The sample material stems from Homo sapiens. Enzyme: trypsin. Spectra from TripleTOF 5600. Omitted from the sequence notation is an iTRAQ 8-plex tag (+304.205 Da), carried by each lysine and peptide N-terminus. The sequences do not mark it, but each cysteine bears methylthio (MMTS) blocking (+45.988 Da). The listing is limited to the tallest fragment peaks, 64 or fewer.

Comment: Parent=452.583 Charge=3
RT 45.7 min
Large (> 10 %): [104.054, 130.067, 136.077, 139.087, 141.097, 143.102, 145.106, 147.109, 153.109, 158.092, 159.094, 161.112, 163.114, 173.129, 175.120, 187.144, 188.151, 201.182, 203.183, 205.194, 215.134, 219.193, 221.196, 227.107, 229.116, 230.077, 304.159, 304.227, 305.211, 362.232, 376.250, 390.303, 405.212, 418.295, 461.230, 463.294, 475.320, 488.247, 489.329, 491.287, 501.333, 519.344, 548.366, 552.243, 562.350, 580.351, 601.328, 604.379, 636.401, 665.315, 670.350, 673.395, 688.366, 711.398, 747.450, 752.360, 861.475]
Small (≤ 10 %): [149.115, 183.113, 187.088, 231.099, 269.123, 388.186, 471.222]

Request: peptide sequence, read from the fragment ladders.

The precursor is at m/z 452.583, its charge is 3+, and its neutral mass is 1354.727 Da.

y ladder from the C-terminus, baseline water + proton = 19.018:
y1 175.120: +156.102 = R
y2 304.159: +129.039 = E
y3 405.212: +101.053 = T
y4 552.243: +147.031 = M(+15.99)
y6 752.360: +200.117 = a gap that may be L/I + S, or T + V (this step gives no order)
The last y ion falls 603.37 short of MH+, which corresponds to a gap that may be L/I + W, after taking off the terminal +304.21 (this step gives no order)

Reading from the N-terminal end, the b series starts at a proton (1.007):
b1 491.287: +490.280 = W with the terminal +304.21
b2 604.379: +113.092 = L/I

From these steps alone: WL<200.117>M(ox)TER. I and L are not distinguished.

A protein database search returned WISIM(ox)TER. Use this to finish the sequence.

200.117 = SI (calculated 200.116)
Calculated mass 1354.722 Da; observed 1354.727 Da.

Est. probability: 99%
Annotated peaks: [(104.054, "imm(M)"), (158.092, "y1-NH3+"), (159.094, "imm(W)"), (175.120, "y1+"), (304.159, "y2+"), (305.211, "cleaved tag"), (388.186, "y3-NH3+"), (405.212, "y3+"), (463.294, "a1+"), (488.247, "y4-CH4SO+"), (491.287, "b1+"), (552.243, "y4+"), (601.328, "y5-CH4SO+"), (604.379, "b2+"), (673.395, "b3-H2O+"), (688.366, "y6-CH4SO+"), (752.360, "y6+")]